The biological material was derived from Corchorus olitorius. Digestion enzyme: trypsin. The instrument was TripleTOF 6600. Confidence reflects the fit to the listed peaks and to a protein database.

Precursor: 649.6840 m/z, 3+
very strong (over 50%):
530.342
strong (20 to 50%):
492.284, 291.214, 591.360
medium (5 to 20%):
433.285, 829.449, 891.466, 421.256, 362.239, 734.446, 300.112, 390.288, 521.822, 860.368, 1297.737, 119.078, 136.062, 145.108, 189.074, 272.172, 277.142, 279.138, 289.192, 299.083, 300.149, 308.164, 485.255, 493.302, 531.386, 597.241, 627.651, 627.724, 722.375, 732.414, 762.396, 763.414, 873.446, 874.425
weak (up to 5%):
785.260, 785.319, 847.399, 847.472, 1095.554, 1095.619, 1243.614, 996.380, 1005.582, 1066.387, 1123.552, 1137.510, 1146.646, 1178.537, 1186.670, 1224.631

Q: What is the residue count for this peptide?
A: It has 16 residues.

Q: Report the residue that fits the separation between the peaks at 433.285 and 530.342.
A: A gap of 97.057 fits proline (P), residue mass 97.053.

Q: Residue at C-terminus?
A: Lysine (K)

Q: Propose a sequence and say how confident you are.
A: [iTRAQ4plex]-YIAVGNEVQPSDPAAK[iTRAQ4plex]
Estimated probability: 0.99

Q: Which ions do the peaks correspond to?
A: 145.11 whole tag, 291.21 y1, 421.26 b2, 433.29 y3, 492.28 b3, 530.34 y4, 591.36 b4, 829.45 y7, 873.45 b7-H2O, 874.43 b7-NH3, 891.47 b7

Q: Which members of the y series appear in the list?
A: y1, y3, y4 and y7.